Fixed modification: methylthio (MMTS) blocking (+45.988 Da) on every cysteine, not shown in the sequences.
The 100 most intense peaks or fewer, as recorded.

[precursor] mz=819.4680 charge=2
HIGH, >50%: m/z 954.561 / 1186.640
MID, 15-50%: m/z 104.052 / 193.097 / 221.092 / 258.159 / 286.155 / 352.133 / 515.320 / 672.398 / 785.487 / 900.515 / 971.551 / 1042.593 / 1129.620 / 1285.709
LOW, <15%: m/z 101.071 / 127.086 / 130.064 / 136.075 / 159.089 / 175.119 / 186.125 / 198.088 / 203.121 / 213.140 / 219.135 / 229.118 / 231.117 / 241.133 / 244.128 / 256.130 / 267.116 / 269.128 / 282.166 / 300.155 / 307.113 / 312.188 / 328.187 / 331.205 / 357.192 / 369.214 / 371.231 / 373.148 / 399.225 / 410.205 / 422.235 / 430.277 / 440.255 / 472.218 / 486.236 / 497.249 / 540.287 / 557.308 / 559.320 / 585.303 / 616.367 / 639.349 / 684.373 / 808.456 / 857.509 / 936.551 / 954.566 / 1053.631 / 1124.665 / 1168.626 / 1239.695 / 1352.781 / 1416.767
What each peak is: 515.320: y5, 616.367: y6 +T, 857.509: y9 +AIG, 954.561: y10 +P, 1053.631: y11 +V, 1124.665: y12 +A, 1239.695: y13 +D, 1352.781: y14 +L, 286.155: b2 +WV, 585.303: b5 +LDA, 684.373: b6 +V, 936.551: y10-H2O, 258.159: a2, 557.308: a5, 256.130: int(GTP), 300.155: int(LDA), 328.187: int(VLD), 369.214: int(IGTP), 399.225: int(VLDA), 159.089: immonium W
Match: WVLDAVPAIGTPSALK
Match confidence: very high
Precursor mass error: +1.6 ppm
Intensity explained: 34%
Cleavages seen: 8 of 15
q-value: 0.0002
Neutral mass: 1636.921 Da
Residues the ladder does not order: W1-V2, A8-G10, P12-K16
Probably co-isolated: GYMVGSAADLLEVGVR, charge 2, m/z 818.92; its peaks: 175.119: y1, 221.092: b2, 352.133: b3, 430.277: y4, 559.320: y5, 785.487: y7, 900.515: y8, 971.551: y9, 1042.593: y10, 1129.620: y11, 1186.640: y12, 1285.709: y13

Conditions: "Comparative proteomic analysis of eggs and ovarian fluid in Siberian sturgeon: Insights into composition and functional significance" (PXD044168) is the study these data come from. Biological source: Acipenser baerii. The sample was digested using trypsin. Data were collected on Orbitrap Exploris 480.